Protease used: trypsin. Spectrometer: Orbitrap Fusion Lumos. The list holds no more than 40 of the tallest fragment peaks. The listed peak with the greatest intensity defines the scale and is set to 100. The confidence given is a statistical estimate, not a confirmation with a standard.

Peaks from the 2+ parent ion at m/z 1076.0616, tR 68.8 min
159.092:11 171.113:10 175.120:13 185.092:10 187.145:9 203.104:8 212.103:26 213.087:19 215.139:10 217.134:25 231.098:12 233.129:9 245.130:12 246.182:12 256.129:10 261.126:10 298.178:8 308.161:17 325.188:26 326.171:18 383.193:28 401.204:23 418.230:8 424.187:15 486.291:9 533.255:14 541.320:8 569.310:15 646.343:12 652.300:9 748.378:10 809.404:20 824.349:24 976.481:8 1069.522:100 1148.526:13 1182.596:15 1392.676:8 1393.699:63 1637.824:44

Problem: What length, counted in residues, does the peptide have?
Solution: Residues: 19.

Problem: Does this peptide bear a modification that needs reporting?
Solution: Yes. Reportable: deamidation on N17.

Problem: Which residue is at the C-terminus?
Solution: K, lysine.

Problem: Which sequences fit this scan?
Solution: ETLGLPFPNLPYYIDGN(deam)VK (confidence 98%)

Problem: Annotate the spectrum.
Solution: 246.182 -> y2, 418.230 -> y4, 533.255 -> y5, 646.343 -> y6, 809.404 -> y7, 1069.522 -> y9, 1182.596 -> y10, 1393.699 -> y12, 1637.824 -> y14, 231.098 -> b2, 401.204 -> b4, 213.087 -> b2-H2O, 326.171 -> b3-H2O, 383.193 -> b4-H2O, 203.104 -> a2, 171.113 -> LG internal, 187.145 -> TL-CO internal, 212.103 -> PN internal, 215.139 -> TL internal, 217.134 -> PF-CO internal, 233.129 -> PY-CO internal, 245.130 -> PF internal, 261.126 -> PY internal, 325.188 -> PNL internal, 424.187 -> PYY internal, 569.310 -> PFPNL internal, 652.300 -> PYYID internal

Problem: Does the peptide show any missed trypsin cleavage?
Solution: No, none.

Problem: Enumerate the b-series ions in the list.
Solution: b2 and b4.